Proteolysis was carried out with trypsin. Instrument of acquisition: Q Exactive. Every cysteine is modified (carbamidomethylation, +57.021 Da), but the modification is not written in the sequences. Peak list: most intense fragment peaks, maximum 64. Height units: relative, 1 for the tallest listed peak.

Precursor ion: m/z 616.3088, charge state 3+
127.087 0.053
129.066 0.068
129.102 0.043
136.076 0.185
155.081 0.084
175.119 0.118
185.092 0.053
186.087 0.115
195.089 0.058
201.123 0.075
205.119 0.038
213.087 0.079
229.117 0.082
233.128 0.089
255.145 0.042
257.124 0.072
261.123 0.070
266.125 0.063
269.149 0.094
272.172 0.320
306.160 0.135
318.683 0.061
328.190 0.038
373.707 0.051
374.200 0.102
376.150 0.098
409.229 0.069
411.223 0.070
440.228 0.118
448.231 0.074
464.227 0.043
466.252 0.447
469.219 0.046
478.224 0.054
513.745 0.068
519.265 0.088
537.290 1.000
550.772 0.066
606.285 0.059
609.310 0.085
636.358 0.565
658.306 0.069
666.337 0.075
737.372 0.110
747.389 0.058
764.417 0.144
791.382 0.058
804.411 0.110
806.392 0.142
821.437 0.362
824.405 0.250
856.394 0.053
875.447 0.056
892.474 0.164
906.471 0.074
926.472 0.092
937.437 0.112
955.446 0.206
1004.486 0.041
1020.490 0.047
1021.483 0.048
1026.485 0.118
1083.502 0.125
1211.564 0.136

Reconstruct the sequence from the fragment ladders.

The precursor m/z of 616.3088 at charge 3+ translates to a neutral mass of 1845.905 Da.

y series, read from the C-terminus, starting from water plus a proton (19.018):
y1 175.119: +156.101 = R
y2 272.172: +97.053 = P
y3 409.229: +137.057 = H
y4 466.252: +57.023 = G
y5 537.290: +71.038 = A
y6 636.358: +99.068 = V
y7 764.417: +128.059 = Q
y8 821.437: +57.020 = G
y9 892.474: +71.037 = A
Between the last y ion and the whole peptide (MH+): 954.44 = an unresolved gap

b ladder from the N-terminus, baseline proton = 1.007:
b2 155.081: +154.074 = possibly G + P
b ion 448.231: +293.150 = possibly H + R
b ion 519.265: +71.034 = A
b ion 666.337: +147.072 = F
b ion 737.372: +71.035 = A
b ion 824.405: +87.033 = S
b ion 955.446: +131.041 = M
b ion 1026.485: +71.039 = A
b ion 1083.502: +57.017 = G
b ion 1211.564: +128.062 = Q

Partial sequence: <gap 154.074><gap 293.150>AFASMAGQVAGHPR.

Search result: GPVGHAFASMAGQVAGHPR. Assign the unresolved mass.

- GP: calculated 154.074, observed 154.074
- VGH: calculated 293.149, observed 293.150
Total: 1845.906 Da calculated, 1845.905 Da from the precursor.

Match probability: 99%
Peak identities:
127.087: a2
129.066: int AG
155.081: b2
175.119: y1
186.087: int GQ
195.089: int GH
205.119: y3(2+)
255.145: y2-NH3
257.124: int AGQ
266.125: int GHA
269.149: y5(2+)
272.172: y2
318.683: y6(2+)
374.200: y7-NH3(2+)
409.229: y3
411.223: y8(2+)
448.231: b5
466.252: y4
469.219: b10-H2O(2+)
478.224: b10(2+)
513.745: b11(2+)
519.265: b6
537.290: y5
606.285: b13(2+)
636.358: y6
666.337: b7
737.372: b8
747.389: y7-NH3
764.417: y7
804.411: y8-NH3
806.392: b9-H2O
821.437: y8
824.405: b9
875.447: y9-NH3
892.474: y9
937.437: b10-H2O
955.446: b10
1026.485: b11
1083.502: b12
1211.564: b13